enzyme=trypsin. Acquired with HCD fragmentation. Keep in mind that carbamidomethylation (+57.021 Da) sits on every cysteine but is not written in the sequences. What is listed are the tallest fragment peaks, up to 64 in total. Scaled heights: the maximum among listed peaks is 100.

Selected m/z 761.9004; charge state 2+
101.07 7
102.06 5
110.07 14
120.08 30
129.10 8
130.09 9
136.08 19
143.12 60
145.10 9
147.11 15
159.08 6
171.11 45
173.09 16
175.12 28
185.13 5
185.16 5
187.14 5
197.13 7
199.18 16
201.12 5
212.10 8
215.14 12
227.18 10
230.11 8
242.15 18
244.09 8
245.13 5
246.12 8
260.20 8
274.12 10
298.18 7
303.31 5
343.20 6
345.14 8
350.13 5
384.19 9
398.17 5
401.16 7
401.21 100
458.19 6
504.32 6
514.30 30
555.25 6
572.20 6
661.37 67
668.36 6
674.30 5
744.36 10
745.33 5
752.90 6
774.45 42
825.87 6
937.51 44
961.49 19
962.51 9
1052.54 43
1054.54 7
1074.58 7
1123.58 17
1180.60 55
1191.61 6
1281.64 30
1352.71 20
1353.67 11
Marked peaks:
  175.12 y1 +R
  401.21 y3 +PE
  514.30 y4 +I
  661.37 y5 +F
  774.45 y6 +I
  937.51 y7 +Y
  1052.54 y8 +D
  1123.58 y9 +A
  1180.60 y10 +G
  1281.64 y11 +T
  171.11 b2 +GI
  242.15 b3 +A
  343.20 b4 +T
  384.19 y3-NH3
  143.12 a2
  752.90 precursor-H2O++
  145.10 internal AT-CO
  159.08 internal TG
  173.09 internal AT
  185.13 internal IA
  212.10 internal ATG-H2O
  230.11 internal ATG
  244.09 internal GAD
  345.14 internal TGAD
  350.13 internal ADY
  102.06 immonium E
  120.08 immonium F
  136.08 immonium Y
Best hit: GIATGADYIFIPER, 0.99
Modifications: none
Precursor mass error: +2.3 ppm
Bonds covered: 11 of 13
Precursor neutral mass: 1521.786 Da
Cleavage: one end was not made by the enzyme
Order not shown by the fragments: G1-I2, P12-E13